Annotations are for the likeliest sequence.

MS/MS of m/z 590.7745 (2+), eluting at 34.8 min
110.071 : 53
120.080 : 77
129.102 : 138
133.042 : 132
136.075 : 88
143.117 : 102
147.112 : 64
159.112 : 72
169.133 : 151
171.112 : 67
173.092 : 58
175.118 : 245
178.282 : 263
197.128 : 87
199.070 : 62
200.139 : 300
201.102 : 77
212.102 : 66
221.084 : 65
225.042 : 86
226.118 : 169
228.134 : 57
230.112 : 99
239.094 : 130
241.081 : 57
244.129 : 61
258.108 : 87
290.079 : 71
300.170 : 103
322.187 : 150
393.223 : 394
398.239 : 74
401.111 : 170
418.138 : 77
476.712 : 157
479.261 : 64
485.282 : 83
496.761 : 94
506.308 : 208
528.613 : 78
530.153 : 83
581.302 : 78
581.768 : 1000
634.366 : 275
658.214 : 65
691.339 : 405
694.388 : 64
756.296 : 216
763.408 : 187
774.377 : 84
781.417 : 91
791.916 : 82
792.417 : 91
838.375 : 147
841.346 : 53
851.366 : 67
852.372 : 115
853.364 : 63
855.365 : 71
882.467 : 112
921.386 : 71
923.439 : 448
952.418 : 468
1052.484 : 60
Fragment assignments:
* 175.118 = y1
* 322.187 = y2
* 393.223 = y3
* 506.308 = y4
* 634.366 = y5
* 763.408 = y6
* 923.439 = y7
* 1052.484 = y8
* 258.108 = b2
* 418.138 = b3
* 241.081 = b2-NH3
* 401.111 = b3-NH3
* 530.153 = b4-NH3
* 658.214 = b5-NH3
* 841.346 = b7-H2O
* 230.112 = a2
* 581.768 = p-H2O++
* 290.079 = int(EC[Carbamidomethyl])
* 120.080 = Imm-F
* 133.042 = Imm-C(cam)
Ranked matches:
1) QEC[Carbamidomethyl]EQIAFR [99%]
Modifications: carbamidomethylation on C3; Share of listed intensity explained: 44%; Bond coverage: 8 of 8; Protein match: Sialidase-3 (NEU3, Q9UQ49); Location: 392-400; Organism: Homo sapiens

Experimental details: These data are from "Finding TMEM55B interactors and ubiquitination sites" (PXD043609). organism=Homo sapiens. Recorded for this sample: strain: U2OS; material: cells; genotype: overexpression of TMEM55B-GFP; extract: GFP immunoprecipitation, gel bands. The protein sample was treated with trypsin for digestion. Run on Orbitrap Fusion Lumos, fragmented with HCD.